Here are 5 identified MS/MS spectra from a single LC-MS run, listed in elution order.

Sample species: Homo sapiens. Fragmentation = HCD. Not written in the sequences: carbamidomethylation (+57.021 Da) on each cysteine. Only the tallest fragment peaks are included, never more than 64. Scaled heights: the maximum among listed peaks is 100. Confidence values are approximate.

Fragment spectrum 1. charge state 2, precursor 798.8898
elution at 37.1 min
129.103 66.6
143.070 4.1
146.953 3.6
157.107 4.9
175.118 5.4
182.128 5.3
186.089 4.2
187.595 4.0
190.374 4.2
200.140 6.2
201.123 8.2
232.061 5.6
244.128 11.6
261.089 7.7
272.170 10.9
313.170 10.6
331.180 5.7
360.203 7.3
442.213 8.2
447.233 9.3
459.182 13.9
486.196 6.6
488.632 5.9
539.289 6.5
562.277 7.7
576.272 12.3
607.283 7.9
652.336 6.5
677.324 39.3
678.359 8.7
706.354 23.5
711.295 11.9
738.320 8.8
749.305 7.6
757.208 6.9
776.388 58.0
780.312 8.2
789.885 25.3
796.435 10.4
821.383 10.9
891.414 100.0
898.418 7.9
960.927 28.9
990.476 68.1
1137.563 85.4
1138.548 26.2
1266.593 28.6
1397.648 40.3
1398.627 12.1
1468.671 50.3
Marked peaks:
175.118,y(1) +R
360.203,y(3) +NA
447.233,y(4) +S
576.272,y(5) +E
677.324,y(6) +T
776.388,y(7) +V
891.414,y(8) +D
990.476,y(9) +V
1137.563,y(10) +F
1266.593,y(11) +E
1397.648,y(12) +M
1468.671,y(13) +A
200.140,b(2) +KA
331.180,b(3) +M
607.283,b(5) +EF
706.354,b(6) +V
821.383,b(7) +D
157.107,y(1)-H2O
182.128,b(2)-H2O
313.170,b(3)-H2O
442.213,b(4)-H2O
678.359,a(6)
789.885,precursor-H2O^2+
186.089,NA internal
201.123,VT internal
261.089,ME internal
Candidate sequences:
1) KAMEFVDVTESNAR | 99%
Calculated mass: 1595.7614 Da

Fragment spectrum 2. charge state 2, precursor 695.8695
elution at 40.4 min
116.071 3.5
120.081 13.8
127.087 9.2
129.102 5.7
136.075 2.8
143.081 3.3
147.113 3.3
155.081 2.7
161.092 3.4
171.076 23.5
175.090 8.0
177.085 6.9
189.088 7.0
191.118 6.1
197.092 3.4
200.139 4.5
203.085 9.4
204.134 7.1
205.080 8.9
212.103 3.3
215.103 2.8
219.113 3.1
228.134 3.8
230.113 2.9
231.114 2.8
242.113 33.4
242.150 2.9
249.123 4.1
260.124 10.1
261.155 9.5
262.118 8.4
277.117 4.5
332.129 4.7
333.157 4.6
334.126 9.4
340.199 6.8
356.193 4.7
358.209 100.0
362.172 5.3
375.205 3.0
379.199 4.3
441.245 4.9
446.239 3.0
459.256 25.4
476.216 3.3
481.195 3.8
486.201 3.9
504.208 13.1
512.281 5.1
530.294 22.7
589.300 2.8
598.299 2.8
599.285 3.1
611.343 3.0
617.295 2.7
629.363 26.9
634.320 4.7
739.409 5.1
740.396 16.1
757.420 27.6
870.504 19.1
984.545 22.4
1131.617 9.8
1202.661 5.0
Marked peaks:
147.113,y(1) +K
204.134,y(2) +G
261.155,y(3) +G
358.209,y(4) +P
459.256,y(5) +T
530.294,y(6) +A
629.363,y(7) +V
757.420,y(8) +Q
870.504,y(9) +L
984.545,y(10) +N
1131.617,y(11) +F
1202.661,y(12) +A
189.088,b(2) +ST
260.124,b(3) +A
634.320,b(6) +FNL
129.102,y(1)-H2O
340.199,y(4)-H2O
441.245,y(5)-H2O
512.281,y(6)-H2O
739.409,y(8)-H2O
740.396,y(8)-NH3
171.076,b(2)-H2O
242.113,b(3)-H2O
504.208,b(5)-NH3
617.295,b(6)-NH3
161.092,a(2)
127.087,PG-CO internal
155.081,PG internal
191.118,AF-CO internal
200.139,NL-CO internal
212.103,PGG internal
219.113,AF internal
228.134,NL internal
242.150,LQ internal
262.118,FN internal
333.157,AFN internal
356.193,NLQ internal
375.205,FNL internal
446.239,AFNL internal
120.081,immonium F
Candidate sequences:
1) STAFNLQVATPGGK | 99%
Calculated mass: 1389.7252 Da

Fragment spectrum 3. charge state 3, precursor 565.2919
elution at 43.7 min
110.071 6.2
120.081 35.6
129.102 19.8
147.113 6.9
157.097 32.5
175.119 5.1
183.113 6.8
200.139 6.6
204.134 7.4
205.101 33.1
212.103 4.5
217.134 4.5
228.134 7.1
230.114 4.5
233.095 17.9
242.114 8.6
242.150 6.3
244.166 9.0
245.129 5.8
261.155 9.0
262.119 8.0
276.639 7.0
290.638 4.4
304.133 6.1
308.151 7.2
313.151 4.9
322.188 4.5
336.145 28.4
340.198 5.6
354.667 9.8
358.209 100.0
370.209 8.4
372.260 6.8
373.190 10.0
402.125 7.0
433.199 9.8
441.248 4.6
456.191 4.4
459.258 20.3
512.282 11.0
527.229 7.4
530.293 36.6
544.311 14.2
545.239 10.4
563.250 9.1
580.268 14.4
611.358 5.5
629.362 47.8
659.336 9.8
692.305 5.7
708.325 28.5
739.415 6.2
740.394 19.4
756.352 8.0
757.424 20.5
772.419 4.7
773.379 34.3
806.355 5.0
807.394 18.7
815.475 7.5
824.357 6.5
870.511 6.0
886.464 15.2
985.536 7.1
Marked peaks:
147.113,y(1) +K
204.134,y(2) +G
261.155,y(3) +G
358.209,y(4) +P
459.258,y(5) +T
530.293,y(6) +A
629.362,y(7) +V
757.424,y(8) +Q
870.511,y(9) +L
233.095,b(2) +TM
304.133,b(3) +A
563.250,b(6) +STA
824.357,b(8) +FN
129.102,y(1)-H2O
340.198,y(4)-H2O
441.248,y(5)-H2O
512.282,y(6)-H2O
611.358,y(7)-H2O
739.415,y(8)-H2O
740.394,y(8)-NH3
370.209,y(8)-H2O^2+
545.239,b(6)-H2O
692.305,b(7)-H2O
806.355,b(8)-H2O
205.101,a(2)
200.139,NL-CO internal
212.103,PGG internal
228.134,NL internal
242.150,LQ internal
262.119,FN internal
313.151,TPGG internal
120.081,immonium F
Candidate sequences:
1) TMASTAFNLQVATPGGK | 99%
Calculated mass: 1692.8505 Da

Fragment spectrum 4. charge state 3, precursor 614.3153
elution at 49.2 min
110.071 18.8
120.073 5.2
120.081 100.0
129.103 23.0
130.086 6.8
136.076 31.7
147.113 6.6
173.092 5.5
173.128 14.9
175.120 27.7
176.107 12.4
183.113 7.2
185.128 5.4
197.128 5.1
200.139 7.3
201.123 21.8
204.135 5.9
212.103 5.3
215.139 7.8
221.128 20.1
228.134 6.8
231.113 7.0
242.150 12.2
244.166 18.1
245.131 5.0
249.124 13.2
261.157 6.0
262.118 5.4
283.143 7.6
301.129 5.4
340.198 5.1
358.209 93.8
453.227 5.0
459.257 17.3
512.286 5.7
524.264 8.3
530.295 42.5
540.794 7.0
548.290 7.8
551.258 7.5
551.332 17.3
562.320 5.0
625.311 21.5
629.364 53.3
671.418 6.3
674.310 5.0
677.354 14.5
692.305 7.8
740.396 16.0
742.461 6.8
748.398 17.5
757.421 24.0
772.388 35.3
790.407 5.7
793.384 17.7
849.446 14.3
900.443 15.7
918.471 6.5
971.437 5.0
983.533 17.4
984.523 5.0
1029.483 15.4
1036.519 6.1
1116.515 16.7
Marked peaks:
147.113,y(1) +K
204.135,y(2) +G
261.157,y(3) +G
358.209,y(4) +P
459.257,y(5) +T
530.295,y(6) +A
629.364,y(7) +V
757.421,y(8) +Q
249.124,b(2) +FT
971.437,b(9)
129.103,y(1)-H2O
130.086,y(1)-NH3
340.198,y(4)-H2O
512.286,y(6)-H2O
740.396,y(8)-NH3
231.113,b(2)-H2O
692.305,b(7)-H2O
221.128,a(2)
173.092,TA internal
200.139,NL-CO internal
212.103,PGG internal
228.134,NL internal
242.150,LQ internal
262.118,FN internal
120.081,immonium F
Candidate sequences:
1) FTMASTAFNLQVATPGGK | 99%
Calculated mass: 1839.9189 Da

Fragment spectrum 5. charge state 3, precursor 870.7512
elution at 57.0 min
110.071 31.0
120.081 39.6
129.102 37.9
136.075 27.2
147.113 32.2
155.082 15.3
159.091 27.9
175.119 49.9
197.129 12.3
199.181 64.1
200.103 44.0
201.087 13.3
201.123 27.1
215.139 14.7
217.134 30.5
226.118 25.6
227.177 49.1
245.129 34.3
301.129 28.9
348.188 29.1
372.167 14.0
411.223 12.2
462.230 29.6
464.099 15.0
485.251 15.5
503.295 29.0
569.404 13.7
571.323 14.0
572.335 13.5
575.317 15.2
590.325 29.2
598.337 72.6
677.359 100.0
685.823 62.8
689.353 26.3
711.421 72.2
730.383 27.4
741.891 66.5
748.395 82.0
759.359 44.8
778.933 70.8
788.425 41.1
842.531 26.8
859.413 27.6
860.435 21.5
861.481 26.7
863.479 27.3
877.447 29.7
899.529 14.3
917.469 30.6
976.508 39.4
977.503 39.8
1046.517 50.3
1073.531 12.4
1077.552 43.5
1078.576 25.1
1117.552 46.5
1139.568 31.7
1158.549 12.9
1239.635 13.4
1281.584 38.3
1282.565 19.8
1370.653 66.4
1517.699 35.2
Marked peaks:
147.113,y(1) +K
348.188,y(4) +GSG
462.230,y(5) +N
575.317,y(6) +L
689.353,y(7) +N
788.425,y(8) +V
917.469,y(9) +E
1046.517,y(10) +E
1117.552,y(11) +A
129.102,y(1)-H2O
201.123,a(2)
120.081,immonium F
Candidate sequences:
1) IDQFTADMLGSAELAEEVNLNGSGK as its M+1 isotope | 85%
Calculated mass: 2608.2327 Da